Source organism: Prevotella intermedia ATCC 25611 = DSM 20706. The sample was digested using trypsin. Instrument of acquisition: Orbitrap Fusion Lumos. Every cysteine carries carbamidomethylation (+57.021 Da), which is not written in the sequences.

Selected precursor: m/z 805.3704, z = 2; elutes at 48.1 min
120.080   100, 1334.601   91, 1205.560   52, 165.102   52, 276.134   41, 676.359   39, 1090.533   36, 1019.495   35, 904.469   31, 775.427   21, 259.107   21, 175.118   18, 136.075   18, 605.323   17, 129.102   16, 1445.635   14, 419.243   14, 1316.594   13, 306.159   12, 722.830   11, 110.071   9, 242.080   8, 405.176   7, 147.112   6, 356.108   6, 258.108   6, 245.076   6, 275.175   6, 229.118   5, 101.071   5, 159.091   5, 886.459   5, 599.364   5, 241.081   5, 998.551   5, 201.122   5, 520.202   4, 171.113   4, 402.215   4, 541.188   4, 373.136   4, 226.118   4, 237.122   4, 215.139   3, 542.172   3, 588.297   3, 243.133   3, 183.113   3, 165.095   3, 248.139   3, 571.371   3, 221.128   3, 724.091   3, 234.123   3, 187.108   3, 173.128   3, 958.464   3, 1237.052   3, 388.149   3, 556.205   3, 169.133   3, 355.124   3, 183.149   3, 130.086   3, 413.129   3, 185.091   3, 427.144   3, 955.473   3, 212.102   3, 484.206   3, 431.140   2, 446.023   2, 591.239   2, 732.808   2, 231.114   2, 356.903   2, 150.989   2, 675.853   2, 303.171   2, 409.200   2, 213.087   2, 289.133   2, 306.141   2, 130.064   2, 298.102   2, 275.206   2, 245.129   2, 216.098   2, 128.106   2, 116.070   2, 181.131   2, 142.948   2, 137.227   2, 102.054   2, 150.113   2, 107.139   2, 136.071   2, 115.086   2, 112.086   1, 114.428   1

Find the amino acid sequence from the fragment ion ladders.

Precursor m/z 805.3704 at 2+ works out to 1608.726 Da neutral mass.

y ladder as read from the C-terminus, with water plus a proton (19.018) as the base:
y1 175.118: +156.100 = R
y2 306.159: +131.041 = M
y3 419.243: +113.084 = L/I
y4 605.323: +186.080 = W
y5 676.359: +71.036 = A
y6 775.427: +99.068 = V
y7 904.469: +129.042 = E
y8 1019.495: +115.026 = D
y9 1090.533: +71.038 = A
y10 1205.560: +115.027 = D
y11 1334.601: +129.041 = E
MH+ exceeds the last y ion by 275.13, corresponding to a gap consistent with F + Q, or K + M(+15.99)

b ladder (N-terminus first), start = proton (1.007):
b2 276.134: +275.127 = a gap consistent with F + Q, or K + M(+15.99)
b3 405.176: +129.042 = E
b4 520.202: +115.026 = D
b5 591.239: +71.037 = A

The steps fix [gap 275.127]EDADEVAWLMR, where a mass stands for residues that they leave open. Any L could be I.

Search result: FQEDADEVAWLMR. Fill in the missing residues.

275.127 = FQ (calculated 275.127)
The whole peptide comes to 1608.724 Da, against 1608.726 measured.

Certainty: firm, 99%
Marked peaks:
  120.080 Imm-F
  1334.601 y11
  1205.560 y10
  276.134 b2
  676.359 y5
  1090.533 y9
  1019.495 y8
  904.469 y7
  775.427 y6
  259.107 b2-NH3
  175.118 y1
  605.323 y4
  1445.635 y12-NH3
  419.243 y3
  1316.594 y11-H2O
  306.159 y2
  722.830 y12-H2O++
  405.176 b3
  258.108 int. QE
  245.076 int. ED
  229.118 int. EV
  101.071 Imm-Q
  159.091 Imm-W
  886.459 y7-H2O
  201.122 int. EV-CO
  520.202 b4
  171.113 int. VA
  402.215 y3-NH3
  373.136 int. QED
  588.297 y4-NH3
  248.139 a2
  388.149 b3-NH3
  355.124 int. QED-H2O
  431.140 int. EDAD
  591.239 b5
  289.133 y2-NH3
  245.129 int. LM
  102.054 Imm-E
  112.086 Imm-R-NH3